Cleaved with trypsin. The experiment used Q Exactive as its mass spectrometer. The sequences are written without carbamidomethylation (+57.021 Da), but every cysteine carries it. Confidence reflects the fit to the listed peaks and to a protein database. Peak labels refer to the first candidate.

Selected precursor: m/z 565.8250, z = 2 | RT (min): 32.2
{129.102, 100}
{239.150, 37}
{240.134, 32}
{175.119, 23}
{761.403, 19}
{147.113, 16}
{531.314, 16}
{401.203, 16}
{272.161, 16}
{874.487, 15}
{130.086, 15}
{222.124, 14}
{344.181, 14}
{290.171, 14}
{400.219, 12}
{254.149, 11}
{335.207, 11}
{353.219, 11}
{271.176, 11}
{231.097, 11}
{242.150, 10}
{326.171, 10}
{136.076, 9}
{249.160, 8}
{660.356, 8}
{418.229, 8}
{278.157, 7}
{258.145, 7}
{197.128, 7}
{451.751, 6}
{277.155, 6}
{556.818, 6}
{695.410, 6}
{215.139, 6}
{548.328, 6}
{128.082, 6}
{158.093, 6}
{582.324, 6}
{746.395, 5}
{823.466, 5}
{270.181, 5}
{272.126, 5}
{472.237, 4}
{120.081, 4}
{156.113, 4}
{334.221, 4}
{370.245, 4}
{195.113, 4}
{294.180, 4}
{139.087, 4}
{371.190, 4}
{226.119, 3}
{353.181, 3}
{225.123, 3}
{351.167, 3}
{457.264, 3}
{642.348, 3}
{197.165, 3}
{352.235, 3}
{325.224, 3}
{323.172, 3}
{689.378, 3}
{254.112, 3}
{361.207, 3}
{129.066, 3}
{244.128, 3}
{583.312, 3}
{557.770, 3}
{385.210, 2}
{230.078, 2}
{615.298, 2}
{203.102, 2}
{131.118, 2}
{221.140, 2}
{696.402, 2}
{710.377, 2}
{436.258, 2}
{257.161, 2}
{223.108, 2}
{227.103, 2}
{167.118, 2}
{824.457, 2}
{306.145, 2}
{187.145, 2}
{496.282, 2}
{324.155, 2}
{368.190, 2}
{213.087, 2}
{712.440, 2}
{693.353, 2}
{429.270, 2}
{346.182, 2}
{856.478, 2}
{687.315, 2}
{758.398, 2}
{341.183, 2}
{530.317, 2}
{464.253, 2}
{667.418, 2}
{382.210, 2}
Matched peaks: 147.113 is y1, 290.171 is y2, 418.229 is y3, 531.314 is y4, 660.356 is y5, 761.403 is y6, 874.487 is y7, 257.161 is b2, 370.245 is b3, 129.102 is y1-H2O, 130.086 is y1-NH3, 272.161 is y2-H2O, 400.219 is y3-H2O, 401.203 is y3-NH3, 642.348 is y5-H2O, 856.478 is y7-H2O, 239.150 is b2-H2O, 240.134 is b2-NH3, 352.235 is b3-H2O, 353.219 is b3-NH3, 582.324 is b5-H2O, 583.312 is b5-NH3, 695.410 is b6-H2O, 823.466 is b7-H2O, 824.457 is b7-NH3, 556.818 is parent-H2O^2, 326.171 is int LTE-H2O, 344.181 is int LTE, 353.181 is int ELQ-H2O, 371.190 is int ELQ, 385.210 is int LQE[Methyl], 457.264 is int LTEL, 472.237 is int TELQ
ID: QKLTELQE[Methyl]K (0.90)
PTMs: methylation on E8
Formula: C49H87N13O17
Error: +1.0 ppm
Matched intensity: 59%